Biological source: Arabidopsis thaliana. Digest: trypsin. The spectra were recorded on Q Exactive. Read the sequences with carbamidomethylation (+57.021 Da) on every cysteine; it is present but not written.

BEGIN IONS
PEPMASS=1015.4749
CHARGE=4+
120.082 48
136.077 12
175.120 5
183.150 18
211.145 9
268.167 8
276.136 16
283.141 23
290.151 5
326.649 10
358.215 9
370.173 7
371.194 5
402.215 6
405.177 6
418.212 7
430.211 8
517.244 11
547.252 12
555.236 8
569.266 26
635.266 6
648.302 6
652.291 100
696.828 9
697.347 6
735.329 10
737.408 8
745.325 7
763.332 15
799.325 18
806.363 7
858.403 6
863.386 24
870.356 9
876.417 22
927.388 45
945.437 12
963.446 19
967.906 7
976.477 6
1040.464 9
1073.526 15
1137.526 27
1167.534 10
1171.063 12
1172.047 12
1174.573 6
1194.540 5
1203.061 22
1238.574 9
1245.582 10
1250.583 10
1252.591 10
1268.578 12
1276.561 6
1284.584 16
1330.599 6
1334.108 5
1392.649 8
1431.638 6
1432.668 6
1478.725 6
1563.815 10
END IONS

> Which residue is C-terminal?
Arginine, i.e. R.

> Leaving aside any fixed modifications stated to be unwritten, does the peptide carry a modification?
Yes, oxidation on M31.

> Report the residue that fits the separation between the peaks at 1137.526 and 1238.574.
The difference is 101.048, which corresponds to threonine (T), residue mass 101.048.

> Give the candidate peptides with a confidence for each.
1) AAFQETDISPANFVYPLFIHEGEEDTPIGAM[+15.9949]PGCYR - 0.99

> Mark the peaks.
120.082 is F immonium | 136.077 is Y immonium | 175.120 is y1+ | 183.150 is PL-CO internal | 211.145 is PL internal | 268.167 is PIG internal | 276.136 is FQ internal | 283.141 is PAN internal | 290.151 is b3+ | 326.649 is y5++ | 358.215 is PLF internal | 370.173 is SPAN internal | 405.177 is FQE internal | 418.212 is b4+ | 430.211 is PANF internal | 547.252 is b5+ | 555.236 is y4+ | 569.266 is y10++ | 635.266 is y5-NH3+ | 648.302 is b6+ | 652.291 is y5+ | 735.329 is y6-CH4SO+ | 745.325 is b7-H2O+ | 763.332 is b7+ | 799.325 is y6+ | 806.363 is y7-CH4SO+ | 858.403 is b8-H2O+ | 863.386 is y8-CH4SO+ | 870.356 is y7+ | 876.417 is b8+ | 927.388 is y8+ | 945.437 is b9-H2O+ | 963.446 is b9+ | 967.906 is y17++ | 976.477 is y9-CH4SO+ | 1040.464 is y9+ | 1073.526 is y10-CH4SO+ | 1137.526 is y10+ | 1171.063 is y21-CH4SO++ | 1174.573 is y11-CH4SO+ | 1194.540 is y21-NH3++ | 1203.061 is y21++ | 1238.574 is y11+ | 1245.582 is b12+ | 1252.591 is y22-CH4SO++ | 1284.584 is y22++ | 1334.108 is y23++ | 1392.649 is b13+

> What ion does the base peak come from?
That's y5+ at m/z 652.291, in other words the last 5 residues (PGCYR), charge 1+.

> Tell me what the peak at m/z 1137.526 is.
m/z 1137.526: y10+, the last 10 residues (PIGAMPGCYR), charge 1+.

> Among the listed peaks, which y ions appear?
y1, y4, y5, y6, y7, y8, y9, y10, y11, y17, y21, y22 and y23.